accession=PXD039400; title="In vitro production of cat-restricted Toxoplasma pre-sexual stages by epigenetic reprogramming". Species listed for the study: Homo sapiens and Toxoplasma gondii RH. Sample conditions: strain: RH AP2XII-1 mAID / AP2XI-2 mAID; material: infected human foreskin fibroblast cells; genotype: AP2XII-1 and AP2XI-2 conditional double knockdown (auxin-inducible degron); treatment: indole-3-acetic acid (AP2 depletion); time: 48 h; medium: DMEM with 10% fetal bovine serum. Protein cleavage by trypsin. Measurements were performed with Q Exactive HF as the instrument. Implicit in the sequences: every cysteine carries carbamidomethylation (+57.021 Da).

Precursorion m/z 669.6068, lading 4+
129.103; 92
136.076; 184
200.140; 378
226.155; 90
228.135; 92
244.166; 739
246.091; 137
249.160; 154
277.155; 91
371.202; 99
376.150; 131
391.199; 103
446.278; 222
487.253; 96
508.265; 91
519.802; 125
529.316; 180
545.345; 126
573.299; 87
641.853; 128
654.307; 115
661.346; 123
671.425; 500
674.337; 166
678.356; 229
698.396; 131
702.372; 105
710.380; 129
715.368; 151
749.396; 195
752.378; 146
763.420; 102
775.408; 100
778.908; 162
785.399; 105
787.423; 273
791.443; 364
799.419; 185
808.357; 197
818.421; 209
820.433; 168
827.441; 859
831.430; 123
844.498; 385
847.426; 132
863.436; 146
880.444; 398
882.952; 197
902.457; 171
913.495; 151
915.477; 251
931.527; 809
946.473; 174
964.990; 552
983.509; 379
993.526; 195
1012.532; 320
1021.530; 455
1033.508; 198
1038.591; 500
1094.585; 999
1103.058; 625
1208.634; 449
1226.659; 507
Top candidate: NLYLSCVLKDDKPTLQLESVDPK
Confidence: 90%
Modifications: only the fixed ones
Molecular formula: C118H195N29O39S
Error: +3.5 ppm
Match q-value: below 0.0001
Organism: Homo sapiens
Residues whose order the peaks leave open: N1-L2, L4-V7, L8-K12, P13-L15, E18-D21, P22-K23
Peak annotations: y1-H2O (129.103), immonium Y (136.076), a2 (200.140), y2-H2O (226.155), b2 (228.135), y2 (244.166), b3 (391.199), b4-NH3 (487.253), b5-H2O (573.299), y6 (674.337), y7 (787.423), y16²⁺ (913.495), y8 (915.477), b8-NH3 (946.473), y11 (1226.659)